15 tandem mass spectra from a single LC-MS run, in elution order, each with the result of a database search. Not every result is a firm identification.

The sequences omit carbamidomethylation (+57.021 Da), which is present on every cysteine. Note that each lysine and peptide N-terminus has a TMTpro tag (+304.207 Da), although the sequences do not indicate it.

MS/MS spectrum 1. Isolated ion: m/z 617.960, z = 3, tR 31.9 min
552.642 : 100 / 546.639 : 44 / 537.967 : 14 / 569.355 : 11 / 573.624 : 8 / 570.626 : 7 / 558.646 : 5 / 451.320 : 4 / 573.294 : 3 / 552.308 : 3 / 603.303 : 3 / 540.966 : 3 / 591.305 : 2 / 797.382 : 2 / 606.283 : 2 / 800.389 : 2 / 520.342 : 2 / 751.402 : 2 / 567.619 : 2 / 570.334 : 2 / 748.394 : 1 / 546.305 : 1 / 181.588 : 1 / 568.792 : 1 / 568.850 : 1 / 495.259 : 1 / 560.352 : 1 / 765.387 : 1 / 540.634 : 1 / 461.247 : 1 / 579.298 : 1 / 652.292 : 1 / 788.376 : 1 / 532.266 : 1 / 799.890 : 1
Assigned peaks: {"451.32": "y1", "461.25": "b5-H3PO4++", "495.26": "y5++", "520.34": "y2-H3PO4", "568.79": "b7-H3PO4++", "652.29": "b8-H3PO4++", "765.39": "b4-H3PO4"}
Call: YNNS[+79.9663]RNTS[+79.9663]K
Chance of being right: 0.85
Order not shown by the fragments: Y1-S4, R5-S8

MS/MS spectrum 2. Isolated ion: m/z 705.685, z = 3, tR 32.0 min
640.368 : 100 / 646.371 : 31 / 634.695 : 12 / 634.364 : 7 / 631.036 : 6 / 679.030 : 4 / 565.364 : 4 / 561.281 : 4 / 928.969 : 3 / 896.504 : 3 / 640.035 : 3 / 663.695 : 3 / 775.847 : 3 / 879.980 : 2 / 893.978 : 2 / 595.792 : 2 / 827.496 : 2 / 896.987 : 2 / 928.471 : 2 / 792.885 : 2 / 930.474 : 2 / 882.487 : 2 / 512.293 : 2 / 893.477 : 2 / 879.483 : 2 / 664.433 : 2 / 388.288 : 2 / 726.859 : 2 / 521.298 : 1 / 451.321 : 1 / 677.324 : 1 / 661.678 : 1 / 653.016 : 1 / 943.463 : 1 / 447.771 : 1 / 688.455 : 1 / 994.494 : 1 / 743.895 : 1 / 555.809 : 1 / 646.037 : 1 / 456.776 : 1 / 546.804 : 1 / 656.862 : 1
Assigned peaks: {"447.77": "b5-H3PO4++", "451.32": "y1", "512.29": "b6-H3PO4++", "561.28": "b6++", "565.36": "y2", "595.79": "b7-H3PO4++", "664.43": "y3", "677.32": "b8-H3PO4++", "688.46": "b3", "726.86": "b9-H3PO4++", "775.85": "b9++", "827.50": "y4", "994.49": "y5"}
Call: RARS[+79.9663]HES[+79.9663]YVNK
Chance of being right: 0.85
Order not shown by the fragments: R1-R3, S4-E6

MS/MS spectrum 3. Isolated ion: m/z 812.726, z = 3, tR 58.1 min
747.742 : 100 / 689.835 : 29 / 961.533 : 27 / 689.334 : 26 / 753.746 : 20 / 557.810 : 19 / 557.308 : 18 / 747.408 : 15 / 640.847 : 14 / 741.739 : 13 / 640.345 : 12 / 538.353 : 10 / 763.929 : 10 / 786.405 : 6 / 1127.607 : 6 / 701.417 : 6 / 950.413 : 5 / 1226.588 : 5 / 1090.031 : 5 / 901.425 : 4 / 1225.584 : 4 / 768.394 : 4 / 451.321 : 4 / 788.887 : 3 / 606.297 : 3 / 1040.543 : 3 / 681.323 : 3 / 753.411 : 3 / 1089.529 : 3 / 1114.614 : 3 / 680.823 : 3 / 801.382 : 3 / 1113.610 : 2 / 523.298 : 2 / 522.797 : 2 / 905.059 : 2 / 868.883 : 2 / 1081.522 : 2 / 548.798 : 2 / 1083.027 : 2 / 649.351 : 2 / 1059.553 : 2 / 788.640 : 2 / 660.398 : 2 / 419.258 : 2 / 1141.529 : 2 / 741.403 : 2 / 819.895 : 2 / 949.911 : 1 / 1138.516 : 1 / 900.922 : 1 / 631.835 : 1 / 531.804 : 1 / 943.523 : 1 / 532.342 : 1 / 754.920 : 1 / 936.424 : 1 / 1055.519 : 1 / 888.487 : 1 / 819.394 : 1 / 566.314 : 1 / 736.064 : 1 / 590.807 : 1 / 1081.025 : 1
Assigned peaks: {"419.26": "b1", "451.32": "y1", "522.80": "b6++", "523.30": "b6++ iso1", "532.34": "b2", "538.35": "y2", "557.31": "b7-H3PO4++", "557.81": "b7-H3PO4++ iso1", "606.30": "b7++", "660.40": "b3", "689.33": "b9-H3PO4++", "689.84": "b9-H3PO4++ iso1", "701.42": "y3", "819.39": "b11-H3PO4++", "819.90": "b11-H3PO4++ iso1", "888.49": "b5", "900.92": "b12-H3PO4++", "943.52": "y5-H2O", "949.91": "b12++", "961.53": "y5", "1113.61": "b7-H3PO4", "1114.61": "b7-H3PO4 iso1", "1127.61": "y7-H3PO4", "1225.58": "y7", "1226.59": "y7 iso1"}
Call: NIQNNRS[+79.9663]PS[+79.9663]PYYSK
Chance of being right: 0.99
Order not shown by the fragments: P8-S9, P10-Y11

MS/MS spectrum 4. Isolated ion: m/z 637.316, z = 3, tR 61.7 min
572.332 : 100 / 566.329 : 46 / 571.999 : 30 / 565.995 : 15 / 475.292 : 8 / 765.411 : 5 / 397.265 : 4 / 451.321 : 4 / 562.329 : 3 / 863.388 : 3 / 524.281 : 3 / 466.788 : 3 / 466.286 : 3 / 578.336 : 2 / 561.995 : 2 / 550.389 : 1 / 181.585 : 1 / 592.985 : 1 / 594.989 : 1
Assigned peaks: {"397.27": "y4++", "451.32": "y1", "475.29": "y6-H3PO4++", "524.28": "y6++", "550.39": "y2", "765.41": "b4-H3PO4", "863.39": "b4"}
Call: IYS[+79.9663]DSS[+79.9663]SRVK
Chance of being right: 0.60
Close rivals: IYS[+79.9663]DS[+79.9663]SSRVK, 0.15; IYS[+79.9663]DSSS[+79.9663]RVK, 0.05

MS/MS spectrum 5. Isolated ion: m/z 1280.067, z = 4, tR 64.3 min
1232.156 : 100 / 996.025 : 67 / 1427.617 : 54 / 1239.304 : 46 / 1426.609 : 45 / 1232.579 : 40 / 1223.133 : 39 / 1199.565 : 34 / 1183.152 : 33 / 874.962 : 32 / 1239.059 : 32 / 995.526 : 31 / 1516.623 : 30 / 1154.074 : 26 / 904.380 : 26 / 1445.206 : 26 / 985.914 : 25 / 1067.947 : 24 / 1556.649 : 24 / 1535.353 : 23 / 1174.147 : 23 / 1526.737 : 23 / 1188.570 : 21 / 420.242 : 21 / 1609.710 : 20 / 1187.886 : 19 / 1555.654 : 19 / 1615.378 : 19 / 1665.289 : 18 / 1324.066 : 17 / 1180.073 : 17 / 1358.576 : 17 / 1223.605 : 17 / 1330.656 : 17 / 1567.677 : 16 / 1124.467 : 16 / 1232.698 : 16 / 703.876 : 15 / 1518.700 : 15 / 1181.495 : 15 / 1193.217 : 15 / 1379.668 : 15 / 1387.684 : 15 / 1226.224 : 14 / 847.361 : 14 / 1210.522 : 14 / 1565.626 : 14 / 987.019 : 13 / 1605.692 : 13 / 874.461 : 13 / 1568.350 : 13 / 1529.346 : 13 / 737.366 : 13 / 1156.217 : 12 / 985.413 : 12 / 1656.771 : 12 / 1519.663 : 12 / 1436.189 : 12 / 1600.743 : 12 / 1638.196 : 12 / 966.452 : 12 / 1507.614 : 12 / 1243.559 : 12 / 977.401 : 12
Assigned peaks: {"420.24": "b1", "703.88": "y9++", "737.37": "b4", "874.46": "y12++", "985.41": "b14++", "985.91": "b14++ iso1", "987.02": "y14-NH3++", "995.53": "y14++", "996.03": "y14++ iso1", "1426.61": "b10", "1427.62": "b10 iso1", "1555.65": "b11", "1556.65": "b11 iso1"}
Call: DSTENNMNTDEHNYYNNGNIS[+79.9663]SNDLENNIQTNNRNNNK
Chance of being right: 0.35
Close rivals: DSTENNMNTDEHNYYNNGNISS[+79.9663]NDLENNIQTNNRNNNK, 0.30; DSTENNMNTDEHNYY[+79.9663]NNGNISSNDLENNIQTNNRNNNK, 0.20

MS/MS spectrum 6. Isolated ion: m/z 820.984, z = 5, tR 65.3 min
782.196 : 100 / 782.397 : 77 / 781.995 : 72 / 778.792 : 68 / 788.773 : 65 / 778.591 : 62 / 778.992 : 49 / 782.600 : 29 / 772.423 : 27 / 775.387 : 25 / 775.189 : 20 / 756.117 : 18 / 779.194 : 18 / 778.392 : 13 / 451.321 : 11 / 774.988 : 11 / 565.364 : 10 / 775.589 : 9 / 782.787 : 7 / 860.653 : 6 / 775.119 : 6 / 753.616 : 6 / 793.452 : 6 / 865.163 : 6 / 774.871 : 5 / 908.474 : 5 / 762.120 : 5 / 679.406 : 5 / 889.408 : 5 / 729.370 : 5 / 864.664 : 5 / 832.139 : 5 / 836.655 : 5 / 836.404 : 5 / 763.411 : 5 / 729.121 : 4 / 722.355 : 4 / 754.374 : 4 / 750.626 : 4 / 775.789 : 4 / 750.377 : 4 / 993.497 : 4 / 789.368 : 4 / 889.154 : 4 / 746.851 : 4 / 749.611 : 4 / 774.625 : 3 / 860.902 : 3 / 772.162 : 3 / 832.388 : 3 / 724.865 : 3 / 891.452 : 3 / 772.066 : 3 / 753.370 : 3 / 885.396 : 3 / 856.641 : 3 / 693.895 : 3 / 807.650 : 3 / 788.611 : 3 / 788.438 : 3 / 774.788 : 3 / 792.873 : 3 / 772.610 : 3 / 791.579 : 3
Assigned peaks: {"451.32": "y1", "565.36": "y2", "679.41": "y3", "793.45": "y4", "891.45": "y5-NH3", "908.47": "y5", "993.50": "b6-H3PO4"}
Call: INYNS[+79.9663]DGDHDVVQHKYSS[+79.9663]HDIDNNNK
Chance of being right: 0.20
Close rivals: INYNS[+79.9663]DGDHDVVQHKYS[+79.9663]SHDIDNNNK, 0.15; INY[+79.9663]NS[+79.9663]DGDHDVVQHKYSSHDIDNNNK, 0.05

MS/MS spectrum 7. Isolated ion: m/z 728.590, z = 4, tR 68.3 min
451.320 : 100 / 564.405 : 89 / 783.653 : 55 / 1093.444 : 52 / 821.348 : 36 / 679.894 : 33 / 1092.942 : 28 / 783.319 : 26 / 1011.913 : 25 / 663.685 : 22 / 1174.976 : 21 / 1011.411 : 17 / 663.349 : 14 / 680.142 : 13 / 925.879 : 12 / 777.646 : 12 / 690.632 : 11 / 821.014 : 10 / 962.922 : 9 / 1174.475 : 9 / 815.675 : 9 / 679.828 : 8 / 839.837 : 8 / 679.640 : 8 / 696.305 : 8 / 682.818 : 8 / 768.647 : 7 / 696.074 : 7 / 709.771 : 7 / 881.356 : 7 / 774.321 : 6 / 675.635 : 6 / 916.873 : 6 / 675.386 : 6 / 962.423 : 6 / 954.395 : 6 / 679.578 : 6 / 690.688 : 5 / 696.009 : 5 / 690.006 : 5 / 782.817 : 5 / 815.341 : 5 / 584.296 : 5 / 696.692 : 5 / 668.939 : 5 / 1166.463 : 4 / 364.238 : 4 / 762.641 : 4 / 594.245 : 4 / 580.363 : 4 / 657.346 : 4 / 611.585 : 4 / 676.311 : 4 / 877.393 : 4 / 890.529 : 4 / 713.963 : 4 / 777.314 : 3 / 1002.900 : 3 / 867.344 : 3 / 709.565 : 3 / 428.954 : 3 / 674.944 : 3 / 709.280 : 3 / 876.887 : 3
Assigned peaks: {"364.24": "y3++", "451.32": "y1", "564.41": "y2", "676.31": "b9-H3PO4++", "782.82": "b10++", "839.84": "b11++", "876.89": "b13-H3PO4++", "877.39": "b13-H3PO4++ iso1", "881.36": "b12-H2O++", "890.53": "y4", "916.87": "b13-H2O++", "925.88": "b13++", "954.40": "b14++", "962.42": "b15-H3PO4++", "962.92": "b15-H3PO4++ iso1", "1002.90": "b15-NH3++", "1011.41": "b15++", "1011.91": "b15++ iso1", "1092.94": "b16++", "1093.44": "b16++ iso1", "1174.48": "b17++", "1174.98": "b17++ iso1"}
Call: REGYNS[+79.9663]EDNDNTAGNYYLK
Chance of being right: 0.60
Close rivals: REGY[+79.9663]NSEDNDNTAGNYYLK, 0.40

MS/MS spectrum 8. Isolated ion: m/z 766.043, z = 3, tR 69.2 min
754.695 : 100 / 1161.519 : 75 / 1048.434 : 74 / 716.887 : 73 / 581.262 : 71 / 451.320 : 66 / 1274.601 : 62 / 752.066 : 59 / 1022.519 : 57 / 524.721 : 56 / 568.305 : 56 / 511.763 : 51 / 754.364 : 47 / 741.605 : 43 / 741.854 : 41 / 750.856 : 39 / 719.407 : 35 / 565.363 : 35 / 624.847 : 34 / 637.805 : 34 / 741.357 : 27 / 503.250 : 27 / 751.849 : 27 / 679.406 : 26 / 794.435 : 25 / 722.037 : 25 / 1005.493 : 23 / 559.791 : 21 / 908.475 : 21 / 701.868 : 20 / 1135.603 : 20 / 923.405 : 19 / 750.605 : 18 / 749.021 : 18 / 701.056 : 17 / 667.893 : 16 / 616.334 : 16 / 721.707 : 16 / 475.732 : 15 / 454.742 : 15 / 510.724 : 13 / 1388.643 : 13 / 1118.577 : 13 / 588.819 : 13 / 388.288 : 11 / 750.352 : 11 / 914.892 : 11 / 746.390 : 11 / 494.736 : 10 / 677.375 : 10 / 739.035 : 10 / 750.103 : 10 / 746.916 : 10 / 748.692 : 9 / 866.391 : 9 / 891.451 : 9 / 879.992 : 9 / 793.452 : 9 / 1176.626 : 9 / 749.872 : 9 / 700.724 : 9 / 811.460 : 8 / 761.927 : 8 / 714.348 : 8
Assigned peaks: {"451.32": "y1", "454.74": "y5++", "503.25": "y6-NH3++", "511.76": "y6++", "559.79": "y7-NH3++", "565.36": "y2", "568.31": "y7++", "616.33": "y8-NH3++", "624.85": "y8++", "679.41": "y3", "794.44": "y4", "891.45": "y5-NH3", "908.48": "y5", "1005.49": "y6-NH3", "1022.52": "y6", "1048.43": "b6", "1118.58": "y7-NH3", "1135.60": "y7", "1161.52": "b7", "1176.63": "b8-H3PO4", "1274.60": "b8", "1388.64": "b9"}
Call: SM[+15.9949]DS[+79.9663]NIIINNDNNK
Chance of being right: 0.55
Close rivals: S[+79.9663]M[+15.9949]DSNIIINNDNNK, 0.45

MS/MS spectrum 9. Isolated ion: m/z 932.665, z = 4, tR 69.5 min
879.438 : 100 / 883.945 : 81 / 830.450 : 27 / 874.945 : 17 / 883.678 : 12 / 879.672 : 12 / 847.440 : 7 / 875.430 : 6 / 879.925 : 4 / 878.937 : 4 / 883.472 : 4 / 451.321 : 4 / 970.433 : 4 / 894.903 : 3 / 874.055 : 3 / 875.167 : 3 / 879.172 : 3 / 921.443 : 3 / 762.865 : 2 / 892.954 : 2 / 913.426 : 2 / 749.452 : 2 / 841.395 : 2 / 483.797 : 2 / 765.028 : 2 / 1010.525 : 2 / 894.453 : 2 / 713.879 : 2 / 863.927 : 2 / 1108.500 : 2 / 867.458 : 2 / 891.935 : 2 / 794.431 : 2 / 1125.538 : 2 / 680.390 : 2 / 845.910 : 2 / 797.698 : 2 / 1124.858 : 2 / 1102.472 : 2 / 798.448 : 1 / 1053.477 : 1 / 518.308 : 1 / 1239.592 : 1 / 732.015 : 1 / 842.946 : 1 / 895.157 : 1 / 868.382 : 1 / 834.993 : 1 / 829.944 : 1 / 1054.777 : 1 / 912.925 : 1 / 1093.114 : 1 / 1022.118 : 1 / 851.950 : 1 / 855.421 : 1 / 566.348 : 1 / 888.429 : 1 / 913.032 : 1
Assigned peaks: {"451.32": "y1", "483.80": "b3++", "518.31": "b4-H3PO4++", "566.35": "y2", "680.39": "y3", "713.88": "b7-H3PO4++", "762.87": "b7++", "794.43": "y4", "797.70": "b15+++", "845.91": "y12-H3PO4++", "863.93": "b10-H3PO4++", "874.06": "b17+++", "894.90": "y12++", "912.93": "b10++", "913.43": "b10++ iso1", "921.44": "b11-H3PO4++", "970.43": "b11++", "1010.53": "y6-H3PO4", "1053.48": "y16-H3PO4++", "1054.78": "b21+++", "1093.11": "b22+++", "1102.47": "y16++", "1108.50": "y6", "1239.59": "y8-H3PO4"}
Call: KNDS[+79.9663]FEDANDDTHNVNDS[+79.9663]FNNDK
Chance of being right: 0.90
Order not shown by the fragments: K1-D3, S4-D7, A8-D10, T12-V15, N16-D17, S18-F19

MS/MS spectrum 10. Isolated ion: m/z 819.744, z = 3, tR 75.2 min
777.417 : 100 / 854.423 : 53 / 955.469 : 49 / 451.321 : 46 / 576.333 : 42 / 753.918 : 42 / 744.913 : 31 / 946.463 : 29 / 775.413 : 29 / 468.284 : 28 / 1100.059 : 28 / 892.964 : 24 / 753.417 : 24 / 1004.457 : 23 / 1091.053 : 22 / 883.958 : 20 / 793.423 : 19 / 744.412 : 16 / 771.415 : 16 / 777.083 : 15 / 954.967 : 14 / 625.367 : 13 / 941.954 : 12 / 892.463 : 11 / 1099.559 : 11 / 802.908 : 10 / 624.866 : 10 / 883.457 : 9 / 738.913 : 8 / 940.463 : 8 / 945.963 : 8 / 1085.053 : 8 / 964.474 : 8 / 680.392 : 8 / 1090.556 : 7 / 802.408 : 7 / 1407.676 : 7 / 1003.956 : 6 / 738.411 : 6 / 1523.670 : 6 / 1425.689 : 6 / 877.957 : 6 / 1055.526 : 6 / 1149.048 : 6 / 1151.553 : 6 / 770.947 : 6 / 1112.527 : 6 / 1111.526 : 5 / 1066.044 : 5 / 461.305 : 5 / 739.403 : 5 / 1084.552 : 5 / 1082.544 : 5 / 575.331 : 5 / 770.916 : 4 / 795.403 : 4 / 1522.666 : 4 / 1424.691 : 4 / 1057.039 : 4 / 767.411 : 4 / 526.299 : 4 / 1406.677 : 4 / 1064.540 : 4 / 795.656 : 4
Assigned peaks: {"451.32": "y1", "461.31": "b2", "468.28": "y5++", "575.33": "y7++", "576.33": "b3", "624.87": "y8++", "625.37": "y8++ iso1", "680.39": "y3", "753.42": "y11-H3PO4++", "753.92": "y11-H3PO4++ iso1", "802.41": "y11++", "802.91": "y11++ iso1", "854.42": "b5", "892.46": "y13-H3PO4++", "954.97": "b15-H3PO4++", "955.47": "b6", "1003.96": "b15++", "1111.53": "b8-H3PO4", "1112.53": "b8-H3PO4 iso1", "1424.69": "b11-H3PO4", "1425.69": "b11-H3PO4 iso1", "1522.67": "b11", "1523.67": "b11 iso1"}
Call: GVDYDTSS[+79.9663]VVDRVNDK
Chance of being right: 0.65
Close rivals: GVDYDTS[+79.9663]SVVDRVNDK, 0.30

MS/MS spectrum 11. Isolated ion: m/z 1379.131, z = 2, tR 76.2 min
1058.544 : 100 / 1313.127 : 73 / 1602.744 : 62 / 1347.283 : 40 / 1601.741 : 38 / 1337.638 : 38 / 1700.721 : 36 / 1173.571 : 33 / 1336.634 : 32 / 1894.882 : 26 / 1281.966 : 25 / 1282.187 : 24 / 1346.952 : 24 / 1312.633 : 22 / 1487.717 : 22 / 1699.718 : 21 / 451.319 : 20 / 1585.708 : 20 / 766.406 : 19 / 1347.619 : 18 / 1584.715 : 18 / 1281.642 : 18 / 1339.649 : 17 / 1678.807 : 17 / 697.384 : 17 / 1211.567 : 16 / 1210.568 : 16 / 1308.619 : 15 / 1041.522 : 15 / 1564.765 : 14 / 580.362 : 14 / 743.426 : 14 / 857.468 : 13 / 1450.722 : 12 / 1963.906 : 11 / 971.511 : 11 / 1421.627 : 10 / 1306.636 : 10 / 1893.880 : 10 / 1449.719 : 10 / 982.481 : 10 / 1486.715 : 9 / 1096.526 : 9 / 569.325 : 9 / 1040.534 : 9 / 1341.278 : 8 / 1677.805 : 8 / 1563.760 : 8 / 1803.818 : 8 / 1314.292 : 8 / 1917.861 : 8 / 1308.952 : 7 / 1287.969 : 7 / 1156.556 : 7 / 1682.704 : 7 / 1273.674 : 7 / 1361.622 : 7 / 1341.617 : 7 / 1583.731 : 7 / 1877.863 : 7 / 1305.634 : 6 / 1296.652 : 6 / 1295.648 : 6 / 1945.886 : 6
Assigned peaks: {"451.32": "y1", "569.33": "b2", "580.36": "y2", "697.38": "b3", "743.43": "y3", "766.41": "b4-H3PO4", "857.47": "y4", "971.51": "y5", "982.48": "b6-H3PO4", "1040.53": "y6-H2O", "1041.52": "y6-NH3", "1058.54": "y6", "1096.53": "b7-H3PO4", "1173.57": "y7", "1210.57": "b8-H3PO4", "1211.57": "b8-H3PO4 iso1", "1336.63": "y8", "1337.64": "y8 iso1", "1421.63": "b9", "1449.72": "y9", "1450.72": "y9 iso1", "1486.72": "b10-H3PO4", "1563.76": "y10", "1564.77": "y10 iso1", "1601.74": "b11-H3PO4", "1602.74": "b11-H3PO4 iso1", "1677.81": "y11", "1682.70": "b11-NH3", "1699.72": "b11", "1700.72": "b11 iso1", "1893.88": "y13"}
Call: TYQS[+79.9663]SENNIYDSNNYEK
Chance of being right: 0.95
Close rivals: TYQSS[+79.9663]ENNIYDSNNYEK, 0.05
Order not shown by the fragments: T1-Y2, S5-E6

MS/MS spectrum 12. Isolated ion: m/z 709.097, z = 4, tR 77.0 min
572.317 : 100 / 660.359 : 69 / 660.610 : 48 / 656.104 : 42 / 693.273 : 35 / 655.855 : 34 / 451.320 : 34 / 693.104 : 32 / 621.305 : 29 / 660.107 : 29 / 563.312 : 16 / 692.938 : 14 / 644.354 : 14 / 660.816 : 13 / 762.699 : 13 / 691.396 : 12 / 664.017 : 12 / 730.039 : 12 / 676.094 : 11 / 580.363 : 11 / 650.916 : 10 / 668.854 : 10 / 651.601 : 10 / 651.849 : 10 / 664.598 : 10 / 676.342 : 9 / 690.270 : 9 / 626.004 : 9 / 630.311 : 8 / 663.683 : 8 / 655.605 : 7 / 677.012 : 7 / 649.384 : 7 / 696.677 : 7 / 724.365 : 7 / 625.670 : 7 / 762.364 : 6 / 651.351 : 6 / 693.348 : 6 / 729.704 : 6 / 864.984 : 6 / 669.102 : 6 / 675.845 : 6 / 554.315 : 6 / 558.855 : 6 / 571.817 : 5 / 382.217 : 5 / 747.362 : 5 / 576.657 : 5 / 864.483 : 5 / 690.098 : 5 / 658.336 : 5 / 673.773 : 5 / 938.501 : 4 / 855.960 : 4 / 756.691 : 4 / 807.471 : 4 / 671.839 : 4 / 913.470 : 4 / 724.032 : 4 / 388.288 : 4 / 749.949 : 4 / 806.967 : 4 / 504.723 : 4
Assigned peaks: {"382.22": "y4-H3PO4++", "451.32": "y1", "504.72": "y5++", "558.86": "b4++", "580.36": "y2", "649.38": "y3-H3PO4", "650.92": "b6++", "747.36": "y3", "749.95": "b8-H3PO4++", "806.97": "b9-H3PO4++", "807.47": "b9-H3PO4++ iso1", "855.96": "b9++", "864.48": "b10-H3PO4++", "864.98": "b10-H3PO4++ iso1", "913.47": "b10++"}
Call: IKHEAIS[+79.9663]ENDM[+15.9949]NS[+79.9663]EK
Chance of being right: 0.90
Order not shown by the fragments: I1-E4, A5-I6, S7-N9, M11-N12

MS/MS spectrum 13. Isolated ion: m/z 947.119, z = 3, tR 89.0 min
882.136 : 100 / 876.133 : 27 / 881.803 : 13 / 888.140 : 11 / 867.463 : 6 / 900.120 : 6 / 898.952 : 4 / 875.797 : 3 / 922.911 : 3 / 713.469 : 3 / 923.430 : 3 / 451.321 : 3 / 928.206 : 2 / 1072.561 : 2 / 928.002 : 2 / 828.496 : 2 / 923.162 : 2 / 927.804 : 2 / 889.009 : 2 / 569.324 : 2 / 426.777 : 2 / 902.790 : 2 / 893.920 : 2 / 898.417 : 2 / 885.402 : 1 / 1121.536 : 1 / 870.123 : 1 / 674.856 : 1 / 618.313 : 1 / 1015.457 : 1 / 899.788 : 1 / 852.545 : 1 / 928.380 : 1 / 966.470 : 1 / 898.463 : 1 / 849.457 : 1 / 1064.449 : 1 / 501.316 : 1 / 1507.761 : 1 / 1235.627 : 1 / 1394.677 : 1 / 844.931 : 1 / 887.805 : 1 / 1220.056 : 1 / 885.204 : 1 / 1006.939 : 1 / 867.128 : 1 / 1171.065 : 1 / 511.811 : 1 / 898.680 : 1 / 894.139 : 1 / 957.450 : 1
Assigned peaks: {"426.78": "b2++", "501.32": "y4", "511.81": "b4-H3PO4++", "569.32": "b5-H3PO4++", "618.31": "b5++", "674.86": "b6++", "713.47": "y6", "828.50": "y7", "852.55": "b2", "957.45": "b11-H3PO4++", "1072.56": "y9", "1235.63": "b5"}
Call: KDTS[+79.9663]DIS[+79.9663]HDEDDLVVINR
Chance of being right: 0.50
Close rivals: KDT[+79.9663]SDIS[+79.9663]HDEDDLVVINR, 0.40

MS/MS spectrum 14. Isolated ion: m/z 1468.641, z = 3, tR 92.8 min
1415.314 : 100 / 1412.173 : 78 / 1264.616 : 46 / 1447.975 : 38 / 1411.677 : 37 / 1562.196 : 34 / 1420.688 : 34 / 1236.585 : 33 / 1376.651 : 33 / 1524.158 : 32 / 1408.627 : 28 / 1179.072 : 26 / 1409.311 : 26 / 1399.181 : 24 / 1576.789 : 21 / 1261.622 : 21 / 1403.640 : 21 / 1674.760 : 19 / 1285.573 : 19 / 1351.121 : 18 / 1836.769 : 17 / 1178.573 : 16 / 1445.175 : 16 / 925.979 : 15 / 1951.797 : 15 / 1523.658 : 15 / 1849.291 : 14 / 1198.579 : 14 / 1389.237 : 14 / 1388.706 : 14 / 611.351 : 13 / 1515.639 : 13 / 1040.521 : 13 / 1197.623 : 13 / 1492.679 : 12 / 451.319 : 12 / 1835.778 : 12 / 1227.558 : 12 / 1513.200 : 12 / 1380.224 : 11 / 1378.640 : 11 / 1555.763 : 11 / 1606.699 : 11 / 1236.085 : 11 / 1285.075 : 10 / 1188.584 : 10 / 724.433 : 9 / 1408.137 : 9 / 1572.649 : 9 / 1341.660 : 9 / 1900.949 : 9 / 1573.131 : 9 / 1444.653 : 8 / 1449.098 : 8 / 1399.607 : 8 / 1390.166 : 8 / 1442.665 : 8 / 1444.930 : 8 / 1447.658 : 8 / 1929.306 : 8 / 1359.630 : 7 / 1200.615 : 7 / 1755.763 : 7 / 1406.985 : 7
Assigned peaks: {"451.32": "y1", "611.35": "y2", "724.43": "y3", "925.98": "b11-H3PO4++", "1040.52": "b6", "1178.57": "b15-H3PO4++", "1179.07": "b15-H3PO4++ iso1", "1197.62": "y7-CH4SO", "1227.56": "b15++", "1236.09": "b16-H3PO4++", "1261.62": "y7", "1285.08": "b16++", "1285.57": "b16++ iso1", "1359.63": "y8-NH3", "1376.65": "y8", "1399.61": "b18++", "1408.14": "b19-H3PO4++", "1408.63": "b19-H3PO4++ iso1", "1606.70": "y10", "1835.78": "y12", "1836.77": "y12 iso1"}
Call: ISYENEGHKS[+79.9663]DNEFDDNDDDDNM[+15.9949]FEICK
Chance of being right: 0.85
Order not shown by the fragments: I1-E6, G7-D15, N17-D18, N22-E25

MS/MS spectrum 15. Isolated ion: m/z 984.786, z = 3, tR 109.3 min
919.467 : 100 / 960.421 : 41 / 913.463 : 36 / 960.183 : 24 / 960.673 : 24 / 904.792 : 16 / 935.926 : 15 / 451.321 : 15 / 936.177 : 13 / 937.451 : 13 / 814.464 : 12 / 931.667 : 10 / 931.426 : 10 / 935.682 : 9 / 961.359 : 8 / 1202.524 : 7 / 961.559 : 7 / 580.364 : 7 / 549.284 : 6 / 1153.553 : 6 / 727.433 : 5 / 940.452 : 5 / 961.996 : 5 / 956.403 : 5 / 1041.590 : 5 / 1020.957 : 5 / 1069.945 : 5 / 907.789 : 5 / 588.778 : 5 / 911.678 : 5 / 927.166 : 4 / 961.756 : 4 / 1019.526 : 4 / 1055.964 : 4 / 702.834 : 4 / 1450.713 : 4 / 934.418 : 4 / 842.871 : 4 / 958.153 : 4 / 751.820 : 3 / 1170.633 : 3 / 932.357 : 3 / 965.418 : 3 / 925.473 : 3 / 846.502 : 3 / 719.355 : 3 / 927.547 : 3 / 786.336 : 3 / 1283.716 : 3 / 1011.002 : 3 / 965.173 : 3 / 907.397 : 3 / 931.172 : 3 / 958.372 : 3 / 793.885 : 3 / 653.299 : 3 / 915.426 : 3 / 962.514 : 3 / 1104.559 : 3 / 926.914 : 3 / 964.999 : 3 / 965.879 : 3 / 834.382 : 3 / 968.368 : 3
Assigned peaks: {"451.32": "y1", "549.28": "b2", "580.36": "y2", "588.78": "b8-H3PO4++", "653.30": "b9-H3PO4++", "702.83": "b10-H3PO4++", "719.36": "b4-H3PO4", "727.43": "y3", "751.82": "b10++", "786.34": "b11-H3PO4++", "814.46": "y4", "834.38": "b5-H3PO4", "842.87": "b12-H3PO4++", "907.40": "b13-H3PO4++", "927.55": "y5", "932.36": "b5", "1011.00": "y14++", "1019.53": "y15-H3PO4++", "1020.96": "b15-H3PO4++", "1041.59": "y6", "1069.95": "b15++", "1153.55": "y17-H3PO4++", "1170.63": "y7", "1283.72": "y8", "1450.71": "y9"}
Call: EDTS[+79.9663]DRADEVS[+79.9663]LENLSFEK
Chance of being right: 0.70
Close rivals: EDT[+79.9663]SDRADEVS[+79.9663]LENLSFEK, 0.25

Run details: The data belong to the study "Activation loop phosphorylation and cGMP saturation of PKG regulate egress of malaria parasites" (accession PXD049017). Source species: Plasmodium falciparum 3D7. The sample: strain: 3D7; material: schizonts; treatment: compound 2 for 2 h then washout for 15 min; extract: phosphopeptides (SMOAC TiO2 and Fe-NTA), high pH reversed-phase fraction; tmt mix: PKG-GFP control, pkg T695A and pkg T695E lines (rapamycin treated), 3 biological x 2 technical replicates; fraction: 4. Proteins were cut into peptides with trypsin. Data were collected with CID fragmentation on Orbitrap Eclipse.